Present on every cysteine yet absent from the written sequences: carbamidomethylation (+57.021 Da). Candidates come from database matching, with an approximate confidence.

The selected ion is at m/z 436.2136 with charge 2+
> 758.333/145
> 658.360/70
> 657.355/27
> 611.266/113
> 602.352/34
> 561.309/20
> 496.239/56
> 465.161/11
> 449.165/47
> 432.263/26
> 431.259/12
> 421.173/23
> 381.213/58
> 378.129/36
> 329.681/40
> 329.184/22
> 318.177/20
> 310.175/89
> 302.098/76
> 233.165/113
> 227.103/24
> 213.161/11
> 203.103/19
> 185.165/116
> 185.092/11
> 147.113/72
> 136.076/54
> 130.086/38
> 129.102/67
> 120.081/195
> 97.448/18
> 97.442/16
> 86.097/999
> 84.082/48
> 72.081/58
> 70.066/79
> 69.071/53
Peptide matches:
1. IFDDAYK - confident
Mods: none
Elemental formula: C41H58N8O13
Theoretical neutral mass: 870.4123 Da
Precursor mass error: +0.4 ppm
Organism: Mus musculus
Observed mass: 870.413 Da
Residues whose order the peaks leave open: none
Assignments: [(147.113, "y1"), (310.175, "y2"), (381.213, "y3"), (496.239, "y4"), (611.266, "y5"), (758.333, "y6"), (129.102, "y1-H2O"), (130.086, "y1-NH3"), (233.165, "a2"), (302.098, "int DDA"), (378.129, "int FDD"), (449.165, "int FDDA"), (465.161, "int DDAY"), (84.082, "imm K-NH3"), (86.097, "imm L/I"), (120.081, "imm F"), (136.076, "imm Y")]

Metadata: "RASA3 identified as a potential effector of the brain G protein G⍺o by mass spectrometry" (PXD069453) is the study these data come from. Species of origin: Mus musculus. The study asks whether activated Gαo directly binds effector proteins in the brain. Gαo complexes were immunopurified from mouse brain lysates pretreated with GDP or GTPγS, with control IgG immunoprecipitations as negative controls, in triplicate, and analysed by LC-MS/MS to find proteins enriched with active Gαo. Sample conditions: material: whole brain lysate immunoprecipitate; treatment: anti-Gαo IP, GTPγS; dose: 100 µM nucleotide; extract: gel plug in-gel tryptic digest. Protease for the digest: trypsin. Spectra were acquired by HCD fragmentation; the instrument was Q Exactive Plus.